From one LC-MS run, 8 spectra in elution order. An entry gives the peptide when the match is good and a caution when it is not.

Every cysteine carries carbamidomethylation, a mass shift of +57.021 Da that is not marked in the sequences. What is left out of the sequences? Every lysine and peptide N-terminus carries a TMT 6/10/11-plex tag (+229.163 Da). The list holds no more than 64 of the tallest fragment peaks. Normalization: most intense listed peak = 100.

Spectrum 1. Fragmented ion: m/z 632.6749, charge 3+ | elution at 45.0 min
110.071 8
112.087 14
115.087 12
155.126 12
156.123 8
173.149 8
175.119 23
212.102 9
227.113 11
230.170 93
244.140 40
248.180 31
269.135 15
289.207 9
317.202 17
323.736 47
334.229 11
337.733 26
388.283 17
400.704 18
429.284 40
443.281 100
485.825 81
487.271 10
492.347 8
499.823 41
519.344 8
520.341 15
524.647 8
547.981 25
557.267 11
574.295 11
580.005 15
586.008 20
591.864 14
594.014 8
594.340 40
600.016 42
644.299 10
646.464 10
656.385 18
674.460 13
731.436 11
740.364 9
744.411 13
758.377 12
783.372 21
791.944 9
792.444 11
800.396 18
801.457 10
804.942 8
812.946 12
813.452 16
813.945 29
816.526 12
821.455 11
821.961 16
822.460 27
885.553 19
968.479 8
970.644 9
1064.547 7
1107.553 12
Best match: SKPNLPSESRS[Phospho]R (0.85); else SKPNLPSES[Phospho]RSR (0.15)
Same sequence; the site is what is uncertain.
Theoretical neutral mass: 1895.0032 Da; Protein match: Serine/arginine-rich splicing factor 4 (SRSF4, Q08170)
Fragment annotation for the first candidate: imm R-NH3 (112.087); y1 (175.119); tag ion (230.170); y2-H3PO4 (244.140); a1 (289.207); b1 (317.202); b2^2+ (337.733); y7-H3PO4^2+ (400.704); b4^2+ (443.281); y4-H3PO4 (487.271); b5^2+ (499.823); internal-PSESR (557.267); b7^2+ (591.864); prec-H3PO4^3+ (600.016); a2 (646.464); b8^2+ (656.385); b2 (674.460); y7-H3PO4 (800.396); b4 (885.553)

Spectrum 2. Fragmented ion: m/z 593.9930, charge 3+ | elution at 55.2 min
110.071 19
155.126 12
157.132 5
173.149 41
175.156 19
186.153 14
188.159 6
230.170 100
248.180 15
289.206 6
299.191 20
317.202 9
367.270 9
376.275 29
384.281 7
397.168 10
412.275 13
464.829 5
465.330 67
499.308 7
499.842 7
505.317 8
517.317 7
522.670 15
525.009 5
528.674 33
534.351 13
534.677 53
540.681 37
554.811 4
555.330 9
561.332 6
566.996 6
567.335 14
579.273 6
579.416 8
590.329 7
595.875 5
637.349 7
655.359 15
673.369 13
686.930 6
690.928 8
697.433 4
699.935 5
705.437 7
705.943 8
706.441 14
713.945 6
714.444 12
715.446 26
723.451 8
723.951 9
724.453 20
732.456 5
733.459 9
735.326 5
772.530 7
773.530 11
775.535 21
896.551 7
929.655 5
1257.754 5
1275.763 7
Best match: S[Phospho]LSSS[Phospho]PVKK (0.75); else SLSS[Phospho]S[Phospho]PVKK (0.15)
Same sequence; the site is what is uncertain.
Protein match: Cdc42 effector protein 4 (CDC42EP4, Q9H3Q1)
Fragment annotation for the first candidate: tag ion (230.170); y2^2+ (367.270); y1 (376.275); b1 (397.168); b2-H3PO4 (412.275); y4^2+ (465.330); b3-H3PO4 (499.308); y5-H3PO4^2+ (499.842); prec-H3PO4^3+ (561.332); b3-H2O (579.273); y4 (929.655)

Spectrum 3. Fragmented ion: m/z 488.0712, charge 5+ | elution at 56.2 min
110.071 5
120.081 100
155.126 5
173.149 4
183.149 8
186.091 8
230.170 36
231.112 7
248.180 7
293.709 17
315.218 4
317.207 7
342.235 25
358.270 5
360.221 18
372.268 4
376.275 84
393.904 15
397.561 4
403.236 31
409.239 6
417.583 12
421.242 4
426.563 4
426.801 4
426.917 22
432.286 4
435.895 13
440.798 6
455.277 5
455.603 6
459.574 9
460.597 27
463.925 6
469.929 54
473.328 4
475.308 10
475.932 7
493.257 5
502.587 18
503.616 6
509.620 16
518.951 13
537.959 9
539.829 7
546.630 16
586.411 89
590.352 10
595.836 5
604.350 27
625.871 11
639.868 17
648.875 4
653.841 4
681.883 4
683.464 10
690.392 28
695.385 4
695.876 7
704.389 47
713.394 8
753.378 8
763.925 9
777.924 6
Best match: RKHS[Phospho]EEAEFTPPLK (0.99)
Theoretical neutral mass: 2435.3182 Da; Protein match: DNA-directed RNA polymerase I subunit RPA43 (POLR1F, Q3B726)
Fragment annotation: imm H (110.071); imm F (120.081); tag ion (230.170); y3^2+ (293.709); y4^2+ (342.235); b2^2+ (372.268); y1 (376.275); b3-NH3^2+ (432.286); b6^3+ (435.895); b3^2+ (440.798); b7^3+ (459.574); b4-H3PO4^2+ (475.308); b8^3+ (502.587); b5-H3PO4^2+ (539.829); y3 (586.411); b6-H3PO4^2+ (604.350); b7-H3PO4^2+ (639.868); y4 (683.464); b8-H3PO4^2+ (704.389); b8^2+ (753.378); b9-H3PO4^2+ (777.924)

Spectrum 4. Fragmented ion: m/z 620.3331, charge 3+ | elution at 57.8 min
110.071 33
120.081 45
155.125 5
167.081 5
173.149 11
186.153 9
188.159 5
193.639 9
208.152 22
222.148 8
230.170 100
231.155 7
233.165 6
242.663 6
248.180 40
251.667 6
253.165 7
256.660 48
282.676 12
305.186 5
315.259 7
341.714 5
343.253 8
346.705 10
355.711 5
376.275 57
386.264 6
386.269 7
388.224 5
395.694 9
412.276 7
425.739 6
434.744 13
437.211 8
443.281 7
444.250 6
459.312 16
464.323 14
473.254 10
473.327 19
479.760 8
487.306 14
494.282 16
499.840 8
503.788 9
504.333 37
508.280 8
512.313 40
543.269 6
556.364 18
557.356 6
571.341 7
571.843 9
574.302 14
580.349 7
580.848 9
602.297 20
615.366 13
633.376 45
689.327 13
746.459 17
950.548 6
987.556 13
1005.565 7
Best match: RGS[Phospho]PTTGFIEQK (0.99)
Theoretical neutral mass: 1857.9756 Da; Protein match: Protein FAM83H (FAM83H, Q6ZRV2)
Fragment annotation: imm F (120.081); b1^2+ (193.639); b2^2+ (222.148); tag ion (230.170); b3-H3PO4^2+ (256.660); b4-H3PO4^2+ (305.186); b5-H3PO4^2+ (355.711); y1 (376.275); b1 (386.269); b5-H2O^2+ (395.694); b7-H3PO4^2+ (434.744); y2-NH3 (487.306); y2 (504.333); b8-H3PO4^2+ (508.280); b3-H3PO4 (512.313); y3-H2O (615.366); y3 (633.376); b4-H2O (689.327); y4 (746.459); y6 (950.548)

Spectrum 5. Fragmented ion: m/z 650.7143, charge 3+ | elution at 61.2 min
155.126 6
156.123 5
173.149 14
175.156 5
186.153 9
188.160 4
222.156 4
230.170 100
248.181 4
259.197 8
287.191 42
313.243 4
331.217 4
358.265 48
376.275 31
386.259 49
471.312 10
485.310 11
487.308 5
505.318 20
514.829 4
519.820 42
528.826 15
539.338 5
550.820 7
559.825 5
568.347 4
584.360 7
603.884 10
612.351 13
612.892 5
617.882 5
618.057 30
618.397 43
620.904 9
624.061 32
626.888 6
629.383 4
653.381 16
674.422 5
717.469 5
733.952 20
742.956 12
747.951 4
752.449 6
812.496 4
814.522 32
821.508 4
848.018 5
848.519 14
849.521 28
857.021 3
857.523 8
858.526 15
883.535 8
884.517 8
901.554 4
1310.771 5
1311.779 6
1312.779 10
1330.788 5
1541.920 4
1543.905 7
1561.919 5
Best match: GVPEKS[Phospho]PVLEK (0.99)
Theoretical neutral mass: 1949.1207 Da; Protein match: Ladinin-1 (LAD1, O00515)
Fragment annotation: tag ion (230.170); a1 (259.197); b1 (287.191); a2 (358.265); y1 (376.275); b2 (386.259); b5^2+ (485.310); y2-H2O (487.308); y2 (505.318); b6-H3PO4^2+ (519.820); b7-H3PO4^2+ (568.347); a4 (584.360); b4 (612.351); b8-H3PO4^2+ (617.882); prec-H3PO4^3+ (618.057); y3 (618.397); y7-H3PO4^2+ (620.904); b9-H3PO4^2+ (674.422); y4 (717.469); y9-H3PO4^2+ (733.952); y5 (814.522); y6-H3PO4 (883.535)

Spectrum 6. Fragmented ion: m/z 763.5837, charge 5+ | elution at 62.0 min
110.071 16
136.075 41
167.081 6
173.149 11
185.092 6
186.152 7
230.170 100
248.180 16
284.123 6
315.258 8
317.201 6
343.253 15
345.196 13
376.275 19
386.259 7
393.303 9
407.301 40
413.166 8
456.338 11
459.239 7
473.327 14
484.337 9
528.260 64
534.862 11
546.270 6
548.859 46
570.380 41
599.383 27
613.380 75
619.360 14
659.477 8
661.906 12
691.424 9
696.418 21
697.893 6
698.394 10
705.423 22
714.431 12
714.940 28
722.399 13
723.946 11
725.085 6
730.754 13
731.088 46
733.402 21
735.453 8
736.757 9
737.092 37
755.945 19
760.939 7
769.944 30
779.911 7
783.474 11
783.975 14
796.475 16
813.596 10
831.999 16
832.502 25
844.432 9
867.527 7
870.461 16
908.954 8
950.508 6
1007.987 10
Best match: LLKPGEEPSEY[Phospho]TDEEDTKDHNKQD (0.55); else LLKPGEEPSEYT[Phospho]DEEDTKDHNKQD (0.35); else LLKPGEEPS[Phospho]EYTDEEDTKDHNKQD (0.05)
Same sequence; the site is what is uncertain.
Protein match: Membrane-associated progesterone receptor component 2 (PGRMC2, O15173)
Fragment annotation for the first candidate: imm H (110.071); imm Y (136.075); tag ion (230.170); internal-PGE (284.123); a1 (315.258); b1 (343.253); b3^2+ (407.301); internal-PGEE (413.166); b2 (456.338); b5^2+ (484.337); b6^2+ (548.859); b7^2+ (613.380); y3 (619.360); b8^2+ (661.906); b9-H2O^2+ (696.418); b9^2+ (705.423); y8^2+ (722.399); y4 (733.402); b10-H2O^2+ (760.939); b10^2+ (769.944); y9^2+ (779.911); b3 (813.596); y10^2+ (844.432); y5 (870.461); y11^2+ (908.954); y13-H2O^2+ (1007.987)

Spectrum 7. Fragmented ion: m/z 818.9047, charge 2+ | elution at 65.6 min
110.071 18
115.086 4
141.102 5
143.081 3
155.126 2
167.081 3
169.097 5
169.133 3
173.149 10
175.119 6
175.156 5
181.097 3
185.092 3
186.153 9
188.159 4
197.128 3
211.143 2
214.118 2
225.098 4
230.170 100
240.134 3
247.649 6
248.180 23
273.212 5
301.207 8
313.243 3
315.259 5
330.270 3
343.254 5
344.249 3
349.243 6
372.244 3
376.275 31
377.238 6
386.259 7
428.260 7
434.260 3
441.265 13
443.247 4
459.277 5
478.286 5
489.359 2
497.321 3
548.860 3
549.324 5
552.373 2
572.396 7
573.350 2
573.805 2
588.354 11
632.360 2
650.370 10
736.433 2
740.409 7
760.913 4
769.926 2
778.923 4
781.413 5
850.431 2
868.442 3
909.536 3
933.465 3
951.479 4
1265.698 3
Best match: FTATMST[Phospho]PDK (0.95)
Theoretical neutral mass: 1635.7985 Da; Protein match: Protein lin-9 homolog (LIN9, Q5TKA1)
Fragment annotation: tag ion (230.170); a1 (349.243); y1 (376.275); b1 (377.238); b2 (478.286); b3 (549.324); y3 (588.354); b4-H2O (632.360); b4 (650.370); b5 (781.413); b6-H2O (850.431); b6 (868.442); b7-H3PO4 (951.479)

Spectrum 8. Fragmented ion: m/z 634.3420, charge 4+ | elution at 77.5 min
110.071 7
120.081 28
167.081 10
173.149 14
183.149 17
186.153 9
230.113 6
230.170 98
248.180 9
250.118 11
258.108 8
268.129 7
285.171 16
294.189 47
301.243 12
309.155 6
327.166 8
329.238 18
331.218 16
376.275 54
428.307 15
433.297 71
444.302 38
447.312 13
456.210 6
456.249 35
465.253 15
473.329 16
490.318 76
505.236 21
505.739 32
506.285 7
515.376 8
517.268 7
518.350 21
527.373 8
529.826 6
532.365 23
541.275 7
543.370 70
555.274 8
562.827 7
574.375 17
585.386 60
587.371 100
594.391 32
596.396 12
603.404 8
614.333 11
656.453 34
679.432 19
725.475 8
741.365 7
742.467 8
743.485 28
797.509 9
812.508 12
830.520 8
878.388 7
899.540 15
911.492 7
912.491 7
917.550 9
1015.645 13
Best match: TLVLSSSPTS[Phospho]PTQEPLPGGK (0.65); else TLVLSSSPT[Phospho]SPTQEPLPGGK (0.15); else TLVLSSSPTSPT[Phospho]QEPLPGGK (0.10); else TLVLSSS[Phospho]PTSPTQEPLPGGK (0.10)
Same sequence; the site is what is uncertain.
Protein match: Rab-3A-interacting protein (RAB3IP, Q96QF0)
Fragment annotation for the first candidate: internal-TQ (230.113); tag ion (230.170); internal-QE (258.108); y4^2+ (294.189); internal-PTQ-H2O (309.155); internal-PTQ (327.166); b1 (331.218); y1 (376.275); y2 (433.297); b2 (444.302); internal-PTQE (456.210); y3 (490.318); a3 (515.376); b3 (543.370); y4 (587.371); b4 (656.453); b5-H2O (725.475); b5 (743.485); y6 (797.509); b6-H2O (812.508); b6 (830.520); b7-H2O (899.540); b7 (917.550)

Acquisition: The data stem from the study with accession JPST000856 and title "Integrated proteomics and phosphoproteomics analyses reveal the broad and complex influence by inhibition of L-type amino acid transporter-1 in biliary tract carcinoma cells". The sample was sourced from Homo sapiens. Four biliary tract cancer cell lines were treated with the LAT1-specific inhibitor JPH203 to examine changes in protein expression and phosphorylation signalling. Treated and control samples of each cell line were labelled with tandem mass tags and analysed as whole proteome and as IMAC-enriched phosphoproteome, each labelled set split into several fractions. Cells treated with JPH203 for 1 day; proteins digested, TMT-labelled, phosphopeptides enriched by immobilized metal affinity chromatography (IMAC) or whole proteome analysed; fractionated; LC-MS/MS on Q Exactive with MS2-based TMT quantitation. The sample: strain: HuCCT1; material: biliary tract cancer cells; extract: IMAC phosphopeptide enrichment. Proteins were proteolysed with trypsin. Data acquired on Q Exactive.